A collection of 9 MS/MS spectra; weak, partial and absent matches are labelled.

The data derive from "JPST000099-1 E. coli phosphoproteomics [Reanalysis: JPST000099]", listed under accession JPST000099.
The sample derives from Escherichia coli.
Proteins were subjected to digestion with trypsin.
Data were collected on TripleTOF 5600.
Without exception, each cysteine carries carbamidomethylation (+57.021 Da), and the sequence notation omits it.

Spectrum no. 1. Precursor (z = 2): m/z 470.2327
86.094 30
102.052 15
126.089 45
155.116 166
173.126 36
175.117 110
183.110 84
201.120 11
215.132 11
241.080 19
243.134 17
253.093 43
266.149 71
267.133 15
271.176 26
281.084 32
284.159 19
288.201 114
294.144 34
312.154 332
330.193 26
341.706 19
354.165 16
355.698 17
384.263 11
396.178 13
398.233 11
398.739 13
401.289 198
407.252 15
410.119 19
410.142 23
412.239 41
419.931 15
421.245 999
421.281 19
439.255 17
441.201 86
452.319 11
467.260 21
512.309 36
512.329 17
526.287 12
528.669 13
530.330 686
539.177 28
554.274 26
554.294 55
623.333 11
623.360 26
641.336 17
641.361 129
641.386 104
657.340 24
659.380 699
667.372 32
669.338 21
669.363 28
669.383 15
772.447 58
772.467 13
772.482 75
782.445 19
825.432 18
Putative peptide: S(ph)LEEIIR
Probability correct: 99%
Could also be: -
Modified residues: phosphorylation on S1 | Elemental formula: C37H67N10O16P | Calculated monoisotopic mass: 938.4474 Da | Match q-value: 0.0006
What each peak is:
y1 175.117
y2 288.201
y3 401.289
y4 530.330
y5 659.380
y5^2 330.193
y6 772.447
b4 539.177
y2-NH3 271.176
y3-NH3 384.263
y4-H2O 512.329
y5-H2O 641.361
b2-H3PO4 183.110
b3-H3PO4 312.154
b4-H3PO4 441.201
b5-H3PO4 554.274
b6-H3PO4 667.372
a2 253.093
precursor-H3PO4^2 421.245
internal-LE 243.134
immonium L/I 86.094

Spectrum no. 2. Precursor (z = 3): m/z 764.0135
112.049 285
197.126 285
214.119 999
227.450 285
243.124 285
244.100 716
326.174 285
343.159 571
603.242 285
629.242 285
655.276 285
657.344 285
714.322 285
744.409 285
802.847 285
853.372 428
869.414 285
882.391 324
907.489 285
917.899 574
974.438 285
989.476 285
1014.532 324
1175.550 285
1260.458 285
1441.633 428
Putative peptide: VNEIETY(ph)M(ox)DGVHLICTTAK
Probability correct: 80%
Could also be: VNEIETYM(ox)DGVHLICT(ph)TAK, probability 5%
Too few site-determining ions to place the modification firmly.
What each peak is (first sequence):
y13^2 802.847
y14^2 853.372
y15^2 917.899
y16^2 974.438
b2 214.119
b3 343.159

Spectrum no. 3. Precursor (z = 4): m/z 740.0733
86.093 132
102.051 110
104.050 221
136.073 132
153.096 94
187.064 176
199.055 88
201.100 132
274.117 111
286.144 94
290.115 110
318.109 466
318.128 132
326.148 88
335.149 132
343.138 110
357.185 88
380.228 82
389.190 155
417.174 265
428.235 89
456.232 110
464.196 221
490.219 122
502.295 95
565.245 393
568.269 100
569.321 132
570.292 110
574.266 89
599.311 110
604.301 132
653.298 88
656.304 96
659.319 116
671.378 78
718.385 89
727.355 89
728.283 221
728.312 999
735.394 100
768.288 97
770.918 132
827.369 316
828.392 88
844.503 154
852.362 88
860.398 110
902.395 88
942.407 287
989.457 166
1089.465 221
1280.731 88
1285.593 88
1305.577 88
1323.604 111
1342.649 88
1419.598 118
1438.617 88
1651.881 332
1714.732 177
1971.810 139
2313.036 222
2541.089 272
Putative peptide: DAMVPMGGLLCMKDDSFFDVYTECR
Probability correct: 90%
Could also be: -
Modified residues: only the fixed ones | Elemental formula: C126H193N31O41S5 | Calculated monoisotopic mass: 2956.2574 Da | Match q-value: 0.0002
What each peak is:
y2 335.149
y3 464.196
y4 565.245
y5 728.312
y6 827.369
y7 942.407
y8 1089.465
y11 1438.617
y19 2313.036
y21 2541.089
b3 318.109
b4 417.174
y2-NH3 318.128
y4-H2O^2 274.117
y10-H2O 1305.577
b16-H2O^2 852.362
a3 290.115
a4 389.190
internal-PMGGL 456.232
immonium M 104.050
immonium Y 136.073

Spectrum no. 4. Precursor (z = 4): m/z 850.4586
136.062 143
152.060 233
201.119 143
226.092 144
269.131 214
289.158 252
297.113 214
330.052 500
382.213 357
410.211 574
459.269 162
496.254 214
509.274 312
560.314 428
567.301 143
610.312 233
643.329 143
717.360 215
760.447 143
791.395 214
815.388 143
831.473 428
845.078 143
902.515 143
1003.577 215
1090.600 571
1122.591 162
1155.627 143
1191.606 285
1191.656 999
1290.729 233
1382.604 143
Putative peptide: GRLQVDAGGTATNVTLKQGGALVTSTAATVTGINR
Probability correct: 60%
Could also be: -
What each peak is:
y2 289.158
y4 459.269
y5 560.314
y7 760.447
y8 831.473
y9 902.515
y10 1003.577
y11 1090.600
y12 1191.656
y13 1290.729

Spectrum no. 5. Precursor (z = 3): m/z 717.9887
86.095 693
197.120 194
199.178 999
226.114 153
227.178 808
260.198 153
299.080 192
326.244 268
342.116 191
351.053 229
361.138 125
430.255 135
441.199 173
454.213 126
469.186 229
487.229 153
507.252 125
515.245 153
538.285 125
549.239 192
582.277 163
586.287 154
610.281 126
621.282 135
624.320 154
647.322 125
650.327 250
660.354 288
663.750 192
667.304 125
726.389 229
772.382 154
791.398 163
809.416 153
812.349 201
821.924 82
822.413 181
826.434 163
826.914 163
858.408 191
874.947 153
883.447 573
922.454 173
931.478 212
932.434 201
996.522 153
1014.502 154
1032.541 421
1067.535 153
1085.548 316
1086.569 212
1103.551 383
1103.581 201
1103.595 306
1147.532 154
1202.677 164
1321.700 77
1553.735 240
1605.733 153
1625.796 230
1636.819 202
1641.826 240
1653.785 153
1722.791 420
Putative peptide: IIVACGGAVAT(ph)S(ph)TMAAEEIK
Probability correct: 55%
Could also be: IIVACGGAVAT(ph)ST(ph)MAAEEIK, probability 25%; IIVACGGAVATS(ph)T(ph)MAAEEIK, probability 10%
Too few site-determining ions to place the modification firmly.
What each peak is (first sequence):
y2 260.198
y6 660.354
y7 791.398
b2 227.178
b3 326.244
a2 199.178
immonium L/I 86.095

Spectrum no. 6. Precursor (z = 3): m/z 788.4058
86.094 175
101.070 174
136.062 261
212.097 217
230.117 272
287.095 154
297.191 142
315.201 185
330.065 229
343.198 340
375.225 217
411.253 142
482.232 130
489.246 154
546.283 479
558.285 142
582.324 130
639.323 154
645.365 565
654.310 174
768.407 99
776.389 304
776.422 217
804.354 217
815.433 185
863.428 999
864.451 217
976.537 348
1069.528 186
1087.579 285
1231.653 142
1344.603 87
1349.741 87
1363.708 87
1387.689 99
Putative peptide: GATLIGSGIETMQQISMVGNDLK
Probability correct: 90%
Could also be: -
Modified residues: none | Elemental formula: C99H171N27O35S2 | Calculated monoisotopic mass: 2362.1872 Da | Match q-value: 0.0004
What each peak is:
y3 375.225
y5 546.283
y6 645.365
y7 776.389
y8 863.428
b3 230.117
b4 343.198
b14 1387.689
b7-H2O 582.324
a2 101.070
a4 315.201
immonium L/I 86.094

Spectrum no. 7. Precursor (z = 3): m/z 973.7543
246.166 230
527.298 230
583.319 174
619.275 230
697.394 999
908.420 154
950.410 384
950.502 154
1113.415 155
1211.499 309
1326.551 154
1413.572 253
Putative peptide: REQLGLPSS(ph)DTEISDTCPAYDEEAR
Probability correct: 40%
Could also be: REQLGLPS(ph)SDTEISDTCPAYDEEAR, probability 35%; REQLGLPSSDT(ph)EISDTCPAYDEEAR, probability 10%
Too few site-determining ions to place the modification firmly.
What each peak is (first sequence):
y5 619.275
y8 950.410
y10 1211.499
y11 1326.551
y12 1413.572
b4 527.298
b6 697.394
b9-H3PO4 950.502

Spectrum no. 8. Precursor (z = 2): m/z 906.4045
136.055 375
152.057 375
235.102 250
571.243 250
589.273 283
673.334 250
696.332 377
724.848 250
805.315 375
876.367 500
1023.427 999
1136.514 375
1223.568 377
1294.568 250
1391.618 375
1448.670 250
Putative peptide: EAYGPASIFAGSY(ph)GWR
Probability correct: 90%
Could also be: -
Modified residues: phosphorylation on Y13 | Elemental formula: C81H111N20O26P | Calculated monoisotopic mass: 1810.7716 Da
What each peak is:
y6 805.315
y8 1023.427
y9 1136.514
y11 1294.568
y12^2 696.332
y13 1448.670
b6 589.273

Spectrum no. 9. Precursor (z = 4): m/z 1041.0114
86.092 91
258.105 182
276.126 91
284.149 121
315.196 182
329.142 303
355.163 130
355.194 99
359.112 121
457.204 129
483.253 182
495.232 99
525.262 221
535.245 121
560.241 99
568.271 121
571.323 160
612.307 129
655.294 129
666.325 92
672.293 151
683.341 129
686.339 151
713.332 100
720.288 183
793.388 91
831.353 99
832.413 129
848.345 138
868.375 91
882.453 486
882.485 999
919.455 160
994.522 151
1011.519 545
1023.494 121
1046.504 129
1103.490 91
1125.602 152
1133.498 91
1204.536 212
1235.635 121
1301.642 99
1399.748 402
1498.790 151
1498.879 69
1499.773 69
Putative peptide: ADAAPVSAQETYEQAAIQFDDQVDVVFQLEPVDQQPAK
Probability correct: 90%
Could also be: -
Modified residues: none | Elemental formula: C183H278N46O65 | Calculated monoisotopic mass: 4159.9862 Da | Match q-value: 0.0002
What each peak is:
y5 571.323
y6 686.339
y8 882.453
y9 1011.519
y12 1399.748
y13 1498.790
b3 258.105
b4 329.142
b6 525.262
b7 612.307
b8 683.341
b12 1204.536
y11-NH3 1235.635
b9-H2O 793.388
b11-H2O 1023.494
internal-APVS 355.194
internal-PVSAQ 483.253
internal-PVDQQ 568.271